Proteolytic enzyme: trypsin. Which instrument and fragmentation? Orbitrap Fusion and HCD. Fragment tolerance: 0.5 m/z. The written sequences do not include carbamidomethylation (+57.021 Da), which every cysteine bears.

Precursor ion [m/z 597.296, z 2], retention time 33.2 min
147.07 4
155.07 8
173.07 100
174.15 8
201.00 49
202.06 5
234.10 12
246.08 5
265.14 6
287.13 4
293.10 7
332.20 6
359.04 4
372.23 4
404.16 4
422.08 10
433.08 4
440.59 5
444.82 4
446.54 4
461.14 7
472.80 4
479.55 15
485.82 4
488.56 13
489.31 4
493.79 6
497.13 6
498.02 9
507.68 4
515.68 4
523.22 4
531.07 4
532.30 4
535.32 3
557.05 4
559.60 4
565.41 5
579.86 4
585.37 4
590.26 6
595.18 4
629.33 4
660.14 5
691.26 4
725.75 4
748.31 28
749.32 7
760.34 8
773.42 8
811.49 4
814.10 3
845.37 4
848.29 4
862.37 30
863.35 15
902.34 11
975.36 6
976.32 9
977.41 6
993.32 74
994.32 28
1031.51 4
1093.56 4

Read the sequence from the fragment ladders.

Charge 2+ and m/z 597.296 put the neutral mass of the precursor at 1192.577 Da.

Here is the y series, read from the C-terminus and starting from water plus a proton (19.018):
y1 147.07: +128.05 = K/Q
y2 234.10: +87.03 = S
y4 461.14: +227.04 = a gap that could be A + R, or K/Q + V, or L/I + N
y5 590.26: +129.12 = E
y6 691.26: +101.00 = T
y7 748.31: +57.05 = G
y8 862.37: +114.06 = N
y9 993.32: +130.95 = M
Between the last y ion and the whole peptide (MH+): 200.26 = a gap that could be A + E, or L/I + S, or T + V

Start at 1.007 (a proton) and follow the b series from the N-terminus:
b2 201.00: +199.99 = a gap that could be A + E, or L/I + S, or T + V
b3 332.20: +131.20 = M

Together the steps give <199.99>MNGTE<227.04>S(K/Q), with each open stretch written as its mass.

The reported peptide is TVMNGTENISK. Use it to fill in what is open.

199.99 Da is TV, whose residues add up to 200.116.
227.04 Da is NI, whose residues add up to 227.127.
Peptide mass: 1192.576 Da (calculated).

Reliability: confident, 99%
Assignments: {"147.07": "y1", "173.07": "a2", "201.00": "b2", "234.10": "y2", "332.20": "b3", "461.14": "y4", "590.26": "y5", "691.26": "y6", "748.31": "y7", "749.32": "y7 isotope", "845.37": "y8-NH3", "862.37": "y8", "863.35": "y8 isotope", "975.36": "y9-H2O", "976.32": "y9-NH3", "977.41": "y9-NH3 isotope", "993.32": "y9", "994.32": "y9 isotope"}